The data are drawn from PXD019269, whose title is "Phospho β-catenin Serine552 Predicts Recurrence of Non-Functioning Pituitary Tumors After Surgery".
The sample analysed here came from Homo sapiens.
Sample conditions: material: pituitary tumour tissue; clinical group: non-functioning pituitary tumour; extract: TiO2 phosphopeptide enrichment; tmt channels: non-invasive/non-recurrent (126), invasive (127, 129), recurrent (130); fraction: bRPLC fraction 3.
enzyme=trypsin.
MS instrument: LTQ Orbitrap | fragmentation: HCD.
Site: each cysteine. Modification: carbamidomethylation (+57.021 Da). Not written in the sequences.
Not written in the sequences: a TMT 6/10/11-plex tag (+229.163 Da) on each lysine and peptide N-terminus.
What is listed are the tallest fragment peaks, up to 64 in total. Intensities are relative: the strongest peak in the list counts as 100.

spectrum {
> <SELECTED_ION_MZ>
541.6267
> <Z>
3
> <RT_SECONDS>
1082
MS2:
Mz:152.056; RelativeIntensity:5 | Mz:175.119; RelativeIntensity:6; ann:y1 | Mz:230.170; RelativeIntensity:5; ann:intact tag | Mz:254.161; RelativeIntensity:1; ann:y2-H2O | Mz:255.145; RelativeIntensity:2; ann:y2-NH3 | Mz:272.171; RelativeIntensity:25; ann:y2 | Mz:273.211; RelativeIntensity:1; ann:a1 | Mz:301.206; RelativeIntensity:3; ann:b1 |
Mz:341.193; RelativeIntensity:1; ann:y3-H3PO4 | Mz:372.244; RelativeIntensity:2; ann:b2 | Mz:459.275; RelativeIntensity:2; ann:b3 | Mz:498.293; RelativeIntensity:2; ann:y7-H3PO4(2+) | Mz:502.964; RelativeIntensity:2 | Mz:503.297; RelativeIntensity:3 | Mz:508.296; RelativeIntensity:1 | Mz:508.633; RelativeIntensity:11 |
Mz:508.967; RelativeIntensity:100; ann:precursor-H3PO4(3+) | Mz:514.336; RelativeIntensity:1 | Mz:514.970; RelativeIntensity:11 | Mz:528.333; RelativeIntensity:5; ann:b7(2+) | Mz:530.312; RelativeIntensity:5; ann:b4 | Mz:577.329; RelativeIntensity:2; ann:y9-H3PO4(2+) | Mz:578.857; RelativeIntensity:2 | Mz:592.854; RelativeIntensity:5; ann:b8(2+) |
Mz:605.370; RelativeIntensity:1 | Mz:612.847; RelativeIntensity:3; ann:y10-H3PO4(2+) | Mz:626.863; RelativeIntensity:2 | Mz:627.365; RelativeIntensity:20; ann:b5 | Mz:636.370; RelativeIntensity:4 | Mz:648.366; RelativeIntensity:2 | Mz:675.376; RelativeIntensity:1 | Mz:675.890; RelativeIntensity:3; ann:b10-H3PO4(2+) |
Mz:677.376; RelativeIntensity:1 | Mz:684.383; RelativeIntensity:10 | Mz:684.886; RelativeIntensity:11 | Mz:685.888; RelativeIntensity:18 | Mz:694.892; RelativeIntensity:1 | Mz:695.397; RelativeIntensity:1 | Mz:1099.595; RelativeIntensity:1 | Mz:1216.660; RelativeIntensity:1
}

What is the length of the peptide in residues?
Residues: 11.

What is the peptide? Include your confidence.
AASAPAKES[Phospho]PR [near certain, 99%]

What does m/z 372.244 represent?
m/z 372.244, ion b2, the first 2 residues (AA), charge 1+.

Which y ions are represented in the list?
y1 and y2.

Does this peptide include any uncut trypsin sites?
1 skipped, after K7.

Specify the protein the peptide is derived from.
Treacle protein (TCOF1, Q13428), residues 373 to 383.